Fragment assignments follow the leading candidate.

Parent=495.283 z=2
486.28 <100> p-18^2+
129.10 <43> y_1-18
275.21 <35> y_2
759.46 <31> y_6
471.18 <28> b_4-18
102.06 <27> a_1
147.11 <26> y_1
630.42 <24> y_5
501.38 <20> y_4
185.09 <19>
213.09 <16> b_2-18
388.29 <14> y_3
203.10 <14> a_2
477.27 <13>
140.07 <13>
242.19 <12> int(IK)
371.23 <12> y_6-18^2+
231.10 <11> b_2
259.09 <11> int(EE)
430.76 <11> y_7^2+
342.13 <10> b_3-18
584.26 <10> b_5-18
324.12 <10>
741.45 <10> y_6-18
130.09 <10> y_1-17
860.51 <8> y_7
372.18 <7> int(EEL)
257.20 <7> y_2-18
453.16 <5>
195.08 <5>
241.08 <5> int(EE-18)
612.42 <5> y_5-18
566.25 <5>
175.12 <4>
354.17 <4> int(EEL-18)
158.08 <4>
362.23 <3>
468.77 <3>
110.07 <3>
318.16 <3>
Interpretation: ETEELIKK (confident)
PTMs: none
Intensity explained: 85%
Bond coverage: 7 of 7
Protein's organism: Acididesulfobacillus acetoxydans
Order taken from the database: none

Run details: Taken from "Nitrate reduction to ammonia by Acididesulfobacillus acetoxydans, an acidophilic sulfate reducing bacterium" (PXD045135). The sample derives from Acididesulfobacillus acetoxydans. The proteins underwent trypsin digestion. Run on Orbitrap Exploris 480, fragmented with HCD.